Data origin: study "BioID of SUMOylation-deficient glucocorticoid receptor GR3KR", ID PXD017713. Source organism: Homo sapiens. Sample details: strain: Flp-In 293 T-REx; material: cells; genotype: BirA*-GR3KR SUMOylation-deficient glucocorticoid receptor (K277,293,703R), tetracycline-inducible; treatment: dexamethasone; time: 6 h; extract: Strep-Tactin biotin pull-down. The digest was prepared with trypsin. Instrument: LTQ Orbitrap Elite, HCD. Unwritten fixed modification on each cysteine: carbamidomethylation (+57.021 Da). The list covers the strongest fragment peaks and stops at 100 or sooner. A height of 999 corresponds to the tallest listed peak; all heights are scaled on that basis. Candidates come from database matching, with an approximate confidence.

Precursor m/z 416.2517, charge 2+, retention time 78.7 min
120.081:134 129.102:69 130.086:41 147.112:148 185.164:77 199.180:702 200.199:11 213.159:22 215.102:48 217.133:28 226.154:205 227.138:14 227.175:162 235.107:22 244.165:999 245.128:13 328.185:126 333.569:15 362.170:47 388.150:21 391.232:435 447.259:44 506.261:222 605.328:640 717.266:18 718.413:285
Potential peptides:
  LLVDFPK (firm)
Formula: C41H66N8O10 | Monoisotopic mass: 830.4902 Da | Error: -1.6 ppm | Cleavages seen: 6 of 6 | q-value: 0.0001 | Protein: Glucocorticoid receptor (NR3C1, P04150) | Protein positions: 61-67 | Organism: Homo sapiens
Annotated peaks:
120.081,immonium F
129.102,y1-H2O
130.086,y1-NH3
147.112,y1
185.164,internal LV-CO
199.180,a2
213.159,internal LV
215.102,internal VD
217.133,internal FP-CO
226.154,y2-H2O
227.138,y2-NH3
227.175,b2
244.165,y2
245.128,internal FP
328.185,internal LVD
362.170,internal VDF
391.232,y3
506.261,y4
605.328,y5
718.413,y6